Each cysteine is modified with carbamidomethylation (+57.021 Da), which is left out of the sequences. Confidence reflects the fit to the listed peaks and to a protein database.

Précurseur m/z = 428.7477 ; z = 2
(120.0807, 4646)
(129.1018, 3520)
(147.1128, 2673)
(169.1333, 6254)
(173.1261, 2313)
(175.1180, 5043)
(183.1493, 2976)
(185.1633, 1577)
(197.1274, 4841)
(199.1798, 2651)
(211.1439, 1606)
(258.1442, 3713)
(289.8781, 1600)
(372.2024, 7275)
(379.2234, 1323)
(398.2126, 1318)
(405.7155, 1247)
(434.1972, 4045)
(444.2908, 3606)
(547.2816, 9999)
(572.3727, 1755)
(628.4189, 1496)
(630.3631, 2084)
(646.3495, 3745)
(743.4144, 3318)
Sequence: LPVLGSDR
Posterior probability: 99%
Formula: C37H65N11O12
Precursor error: -0.7 ppm
Share of listed intensity explained: 58%
Bond coverage: 5 of 7
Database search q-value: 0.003
Observed mass: 855.481 Da
Fragment annotation: 175.12 = y1; 434.20 = y4; 547.28 = y5; 646.35 = y6; 372.20 = y7^2+; 211.14 = b2; 183.15 = a2; 169.13 = int(PV-CO); 197.13 = int(PV); 258.14 = int(LGS)

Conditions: The sample was sourced from Caenorhabditis elegans. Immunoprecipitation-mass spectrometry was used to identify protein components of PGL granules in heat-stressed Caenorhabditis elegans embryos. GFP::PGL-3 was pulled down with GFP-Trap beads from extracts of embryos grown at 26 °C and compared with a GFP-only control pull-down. Sample conditions: material: embryos; treatment: heat stress (26 °C); extract: GFP-Trap immunoprecipitation. The protease used was trypsin. For these measurements the instrument was Orbitrap Exploris 480 and fragmentation was done by HCD.